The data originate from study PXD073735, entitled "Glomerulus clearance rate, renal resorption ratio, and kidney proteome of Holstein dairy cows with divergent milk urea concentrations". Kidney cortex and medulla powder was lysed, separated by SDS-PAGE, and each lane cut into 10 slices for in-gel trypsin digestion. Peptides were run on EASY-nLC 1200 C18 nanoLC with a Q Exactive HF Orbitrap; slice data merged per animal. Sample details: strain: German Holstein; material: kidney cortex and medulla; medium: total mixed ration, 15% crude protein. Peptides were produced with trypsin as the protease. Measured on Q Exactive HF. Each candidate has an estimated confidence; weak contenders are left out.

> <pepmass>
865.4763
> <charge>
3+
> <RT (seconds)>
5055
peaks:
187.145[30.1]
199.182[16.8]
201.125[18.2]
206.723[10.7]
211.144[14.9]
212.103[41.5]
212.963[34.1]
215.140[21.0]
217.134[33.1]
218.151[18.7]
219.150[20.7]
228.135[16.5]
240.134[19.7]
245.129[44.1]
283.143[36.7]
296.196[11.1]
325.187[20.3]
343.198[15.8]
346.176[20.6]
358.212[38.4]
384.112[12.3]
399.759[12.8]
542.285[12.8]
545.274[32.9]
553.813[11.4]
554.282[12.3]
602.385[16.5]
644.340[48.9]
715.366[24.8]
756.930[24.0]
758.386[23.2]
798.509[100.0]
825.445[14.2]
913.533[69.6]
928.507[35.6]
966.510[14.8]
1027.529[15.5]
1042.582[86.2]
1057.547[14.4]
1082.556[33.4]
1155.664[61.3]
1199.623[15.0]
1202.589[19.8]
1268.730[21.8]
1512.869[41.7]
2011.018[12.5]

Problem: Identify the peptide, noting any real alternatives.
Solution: {"TLQW[+15.9949]VNPNLPFLLEDPVLSAIAK": "strong"}

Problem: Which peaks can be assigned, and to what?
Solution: y2 218.151; y6 602.385; y8 798.509; y8(2+) 399.759; y9 913.533; y10 1042.582; y11 1155.664; y12 1268.730; y14 1512.869; y14(2+) 756.930; b2 215.140; b3 343.198; b4 545.274; b5 644.340; b6 758.386; b9 1082.556; y2-NH3 201.125; b3-H2O 325.187; a2 187.145; LP internal 211.144; NP internal 212.103; PF-CO internal 217.134; NL internal 228.135; PF internal 245.129; LPF internal 358.212; PFLLED internal 715.366